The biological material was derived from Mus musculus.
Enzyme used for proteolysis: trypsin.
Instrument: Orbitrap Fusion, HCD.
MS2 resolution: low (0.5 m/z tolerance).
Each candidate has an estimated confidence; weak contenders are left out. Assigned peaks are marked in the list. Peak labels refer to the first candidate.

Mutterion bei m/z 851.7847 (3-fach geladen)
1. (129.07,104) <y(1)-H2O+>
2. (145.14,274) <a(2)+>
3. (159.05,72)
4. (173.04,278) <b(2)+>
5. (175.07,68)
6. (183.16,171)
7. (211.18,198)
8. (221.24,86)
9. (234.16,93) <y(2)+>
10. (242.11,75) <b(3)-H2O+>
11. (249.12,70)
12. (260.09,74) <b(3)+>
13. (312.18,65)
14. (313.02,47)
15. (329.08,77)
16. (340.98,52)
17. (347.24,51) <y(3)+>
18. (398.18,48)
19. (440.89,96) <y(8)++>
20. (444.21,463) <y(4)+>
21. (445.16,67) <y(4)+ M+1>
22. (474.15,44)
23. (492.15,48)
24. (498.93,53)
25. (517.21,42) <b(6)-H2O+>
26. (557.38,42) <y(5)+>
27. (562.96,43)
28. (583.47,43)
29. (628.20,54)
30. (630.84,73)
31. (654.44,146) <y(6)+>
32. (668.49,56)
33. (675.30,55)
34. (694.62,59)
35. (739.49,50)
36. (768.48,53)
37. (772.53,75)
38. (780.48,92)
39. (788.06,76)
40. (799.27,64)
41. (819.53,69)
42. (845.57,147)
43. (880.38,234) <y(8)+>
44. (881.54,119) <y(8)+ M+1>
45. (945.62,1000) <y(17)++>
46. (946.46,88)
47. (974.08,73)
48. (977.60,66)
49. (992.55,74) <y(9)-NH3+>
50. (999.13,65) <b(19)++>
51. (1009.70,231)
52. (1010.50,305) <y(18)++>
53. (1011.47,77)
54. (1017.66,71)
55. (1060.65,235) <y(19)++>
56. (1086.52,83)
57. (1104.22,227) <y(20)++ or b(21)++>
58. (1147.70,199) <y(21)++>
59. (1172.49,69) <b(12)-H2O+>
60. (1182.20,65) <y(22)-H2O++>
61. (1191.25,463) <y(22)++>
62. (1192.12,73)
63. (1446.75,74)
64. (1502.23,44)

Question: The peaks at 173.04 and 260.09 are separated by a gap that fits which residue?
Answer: Difference 87.05, in line with serine (S) (residue mass 87.03).

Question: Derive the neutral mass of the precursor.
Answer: Evaluating 3 × (m/z − 1.00728) gives 2552.332 Da.

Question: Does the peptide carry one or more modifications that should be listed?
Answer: No modification to report.

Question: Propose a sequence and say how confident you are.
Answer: TASSSTEPSVSRQLLEPEPIPLSK (0.99)

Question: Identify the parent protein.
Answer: Oxysterol-binding protein-related protein 6 (Osbpl6, Q8BXR9), residues 42 to 65.

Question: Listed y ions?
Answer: y2, y3, y4, y5, y6, y8, y17, y18, y19, y21 and y22.